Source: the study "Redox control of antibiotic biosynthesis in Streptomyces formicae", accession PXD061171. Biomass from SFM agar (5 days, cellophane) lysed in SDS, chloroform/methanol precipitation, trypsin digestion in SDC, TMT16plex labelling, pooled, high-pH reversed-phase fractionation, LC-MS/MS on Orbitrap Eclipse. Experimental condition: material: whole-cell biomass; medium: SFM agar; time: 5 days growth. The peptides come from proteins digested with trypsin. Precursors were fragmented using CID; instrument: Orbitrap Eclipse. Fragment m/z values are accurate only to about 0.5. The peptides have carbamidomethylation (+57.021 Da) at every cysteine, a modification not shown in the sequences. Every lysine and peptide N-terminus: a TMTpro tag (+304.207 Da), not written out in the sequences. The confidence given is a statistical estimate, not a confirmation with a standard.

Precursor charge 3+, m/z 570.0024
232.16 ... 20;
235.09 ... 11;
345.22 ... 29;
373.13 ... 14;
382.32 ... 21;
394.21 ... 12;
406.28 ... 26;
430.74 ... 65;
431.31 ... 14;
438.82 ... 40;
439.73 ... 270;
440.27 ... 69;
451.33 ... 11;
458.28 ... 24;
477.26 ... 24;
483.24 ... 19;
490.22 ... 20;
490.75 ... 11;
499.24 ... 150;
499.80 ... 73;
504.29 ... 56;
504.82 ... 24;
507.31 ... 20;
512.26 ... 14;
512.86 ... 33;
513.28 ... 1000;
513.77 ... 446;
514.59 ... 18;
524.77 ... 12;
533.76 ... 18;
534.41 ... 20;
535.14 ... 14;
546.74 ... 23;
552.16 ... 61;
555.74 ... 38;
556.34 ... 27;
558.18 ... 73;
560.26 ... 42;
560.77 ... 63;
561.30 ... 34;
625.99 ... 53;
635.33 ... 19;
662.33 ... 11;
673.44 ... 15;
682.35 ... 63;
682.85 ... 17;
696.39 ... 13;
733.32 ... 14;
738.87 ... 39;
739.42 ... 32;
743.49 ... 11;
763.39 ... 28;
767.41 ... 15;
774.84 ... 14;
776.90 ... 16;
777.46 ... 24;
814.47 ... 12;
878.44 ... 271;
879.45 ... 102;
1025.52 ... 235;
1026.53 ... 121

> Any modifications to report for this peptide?
No, none to report.

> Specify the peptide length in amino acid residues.
Number of residues: 15.

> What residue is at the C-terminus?
R, that is, arginine.

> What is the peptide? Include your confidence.
  TSTAGTAATALLLGR: very high

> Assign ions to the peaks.
345.22 [y3+] | 458.28 [y4+] | 558.18 [y12++] | 406.28 [b1+] | 625.99 [b11++] | 682.35 [b12++] | 738.87 [b13++] | 440.27 [y4-H2O+] | 1025.52 [y11-H2O+] | 513.28 [y11-H2O++] | 438.82 [b7-H2O++] | 560.26 [b10-H2O++] | 1026.53 [y11-H2O+ 13C]

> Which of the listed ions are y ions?
y3, y4 and y12.

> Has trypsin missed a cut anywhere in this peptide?
No, none.

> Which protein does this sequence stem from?
Ribosomal RNA small subunit methyltransferase E (KY5_2667c, A0A291Q875), residues 227 to 241.